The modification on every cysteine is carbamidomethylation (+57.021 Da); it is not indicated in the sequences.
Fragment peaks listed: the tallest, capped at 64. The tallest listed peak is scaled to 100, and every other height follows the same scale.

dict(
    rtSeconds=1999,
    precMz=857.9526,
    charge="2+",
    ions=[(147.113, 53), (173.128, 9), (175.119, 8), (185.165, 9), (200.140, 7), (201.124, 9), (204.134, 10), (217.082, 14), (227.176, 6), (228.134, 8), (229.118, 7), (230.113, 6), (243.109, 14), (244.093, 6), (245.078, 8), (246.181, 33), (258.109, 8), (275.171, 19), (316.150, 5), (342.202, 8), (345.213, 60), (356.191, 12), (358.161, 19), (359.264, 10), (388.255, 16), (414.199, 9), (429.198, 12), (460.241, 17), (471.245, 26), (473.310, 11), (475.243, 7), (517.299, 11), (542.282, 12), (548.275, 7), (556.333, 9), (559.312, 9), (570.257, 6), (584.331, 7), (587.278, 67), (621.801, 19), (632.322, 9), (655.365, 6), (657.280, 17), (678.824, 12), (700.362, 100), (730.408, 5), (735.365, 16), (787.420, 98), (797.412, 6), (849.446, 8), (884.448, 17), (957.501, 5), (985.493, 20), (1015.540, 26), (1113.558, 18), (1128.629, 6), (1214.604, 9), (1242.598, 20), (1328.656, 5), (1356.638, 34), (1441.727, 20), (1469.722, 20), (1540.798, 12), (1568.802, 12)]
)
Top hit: SIRDDIPSTQENLVK
ID confidence: 0.99
Calculated mass: 1713.8897 Da
Matched intensity: 60%
Precursor neutral mass: 1713.891 Da
Peak labels:
y1: 147.113
a2: 173.128
NL-CO internal: 200.140
b2: 201.124
NL internal: 228.134
DI internal: 229.118
TQ internal: 230.113
EN internal: 244.093
y2: 246.181
QE internal: 258.109
y3: 359.264
PSTQ internal: 414.199
y4: 473.310
b10-H2O(2+): 548.275
b5-NH3: 570.257
b5: 587.278
b11(2+): 621.801
PSTQEN internal: 657.280
b12(2+): 678.824
b6: 700.362
y6: 730.408
b13(2+): 735.365
b7: 797.412
prec-NH3(2+): 849.446
b8: 884.448
a9: 957.501
b9: 985.493
y9: 1015.540
b10: 1113.558
y10: 1128.629
a11: 1214.604
b11: 1242.598
b12: 1356.638
a13: 1441.727
b13: 1469.722
a14: 1540.798
b14: 1568.802

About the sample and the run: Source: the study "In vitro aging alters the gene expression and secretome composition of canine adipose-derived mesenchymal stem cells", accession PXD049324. The specimen is from Canis lupus familiaris. The sample: strain: adipose-derived mesenchymal stem cells; material: secretome (conditioned culture medium); health: healthy donor; medium: serum-free DMEM low glucose, 48 h; extract: TCA/deoxycholate protein precipitation, trypsin digest. Enzyme: trypsin. The spectra were recorded on Q Exactive Plus.